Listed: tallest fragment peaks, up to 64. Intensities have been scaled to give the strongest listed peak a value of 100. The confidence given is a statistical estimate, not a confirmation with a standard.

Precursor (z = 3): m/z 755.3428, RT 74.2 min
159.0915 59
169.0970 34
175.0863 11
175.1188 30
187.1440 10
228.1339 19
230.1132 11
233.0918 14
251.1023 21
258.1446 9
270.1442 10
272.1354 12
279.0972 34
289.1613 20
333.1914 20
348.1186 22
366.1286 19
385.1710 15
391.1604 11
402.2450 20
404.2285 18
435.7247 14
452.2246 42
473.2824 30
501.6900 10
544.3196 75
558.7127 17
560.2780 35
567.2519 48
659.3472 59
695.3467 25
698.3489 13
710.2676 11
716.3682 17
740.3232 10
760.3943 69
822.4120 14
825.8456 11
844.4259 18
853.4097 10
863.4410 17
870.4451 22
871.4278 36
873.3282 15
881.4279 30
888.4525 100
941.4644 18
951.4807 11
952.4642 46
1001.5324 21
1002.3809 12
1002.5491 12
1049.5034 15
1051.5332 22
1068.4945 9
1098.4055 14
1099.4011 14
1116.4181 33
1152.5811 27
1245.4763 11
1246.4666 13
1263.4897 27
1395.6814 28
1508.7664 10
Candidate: SGLNAENYENFIQTDAAINR and an aluminium ion in place of three protons (+23.958 Da), position not fixed by the fragments
ID confidence: fairly confident
Peak assignments:
ion	m/z
y8	888.4525
y5	544.3196
y7	760.3943
y6	659.3472
y8-NH3	871.4278
b10	1116.4181
y1	175.1188
y4	473.2824
b11	1263.4897
y8-H2O	870.4451
y9	1001.5324
y2	289.1613
y3	402.2450
internal LN	228.1339
b8	873.3282
b10-H2O isotope	1099.4011
y8-H2O(2+)	435.7247
b10-H2O	1098.4055
b11-NH3	1246.4666
b9	1002.3809
y2-NH3	272.1354
b11-H2O	1245.4763
internal ENF	391.1604
internal QT	230.1132
b7	710.2676
b3	258.1446

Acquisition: Proteolytic enzyme: trypsin. For these measurements the instrument was Q Exactive HF and fragmentation was done by HCD.